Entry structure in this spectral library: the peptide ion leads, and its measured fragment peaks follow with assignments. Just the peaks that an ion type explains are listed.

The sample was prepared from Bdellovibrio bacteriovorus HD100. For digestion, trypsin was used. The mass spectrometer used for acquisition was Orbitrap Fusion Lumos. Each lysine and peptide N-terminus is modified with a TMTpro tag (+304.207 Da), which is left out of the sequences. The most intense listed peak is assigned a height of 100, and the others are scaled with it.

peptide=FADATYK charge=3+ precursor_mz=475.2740
(136.075,36) imm. Y
(305.214,13) cleaved tag
(307.694,4) y2++
(384.733,1) y4-H2O++
(424.287,6) a1
(451.319,100) y1
(452.282,29) b1
(523.318,20) b2
(614.382,43) y2
(638.346,89) b3
(681.388,6) a4
(709.382,31) b4
(715.428,5) y3
(782.436,3) a5
(792.420,14) b5-H2O
(810.430,8) b5
Certainty: firm, 99%